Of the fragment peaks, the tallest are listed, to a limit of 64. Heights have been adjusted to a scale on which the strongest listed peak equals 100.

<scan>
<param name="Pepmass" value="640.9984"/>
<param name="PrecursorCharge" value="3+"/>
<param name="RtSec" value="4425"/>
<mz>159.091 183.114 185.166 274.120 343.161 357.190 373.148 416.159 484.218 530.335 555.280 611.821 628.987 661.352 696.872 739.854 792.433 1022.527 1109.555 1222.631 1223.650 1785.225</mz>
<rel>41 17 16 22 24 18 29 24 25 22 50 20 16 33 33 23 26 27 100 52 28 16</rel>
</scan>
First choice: INDWAVISTEFDKLNR
Assignment confidence: 99%
Alternative assignments: none close
Mods: none | Chemical formula: C86H133N23O27 | Precursor error: -0.4 ppm | Protein's organism: Aspergillus brasiliensis
Peak labels: 159.09 = imm. W; 343.16 = b3; 357.19 = internal-WAV; 373.15 = internal-DWA; 530.34 = y4; 555.28 = y9(2+); 611.82 = y10(2+); 661.35 = y11(2+); 696.87 = y12(2+); 792.43 = y6; 1022.53 = y8; 1109.56 = y9; 1222.63 = y10

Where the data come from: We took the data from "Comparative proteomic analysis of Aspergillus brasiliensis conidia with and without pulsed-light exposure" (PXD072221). The sample was prepared from Aspergillus brasiliensis CBS 101740. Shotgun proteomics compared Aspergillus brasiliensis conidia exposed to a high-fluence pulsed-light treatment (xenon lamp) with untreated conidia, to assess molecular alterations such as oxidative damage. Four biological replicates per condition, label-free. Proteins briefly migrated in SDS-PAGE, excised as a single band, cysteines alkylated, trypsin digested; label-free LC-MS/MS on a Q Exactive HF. Conditions of this sample: strain: CBS 101740; material: conidia; treatment: pulsed light; dose: 1.24 J/cm2. The digestion used trypsin. These spectra were measured on Q Exactive HF.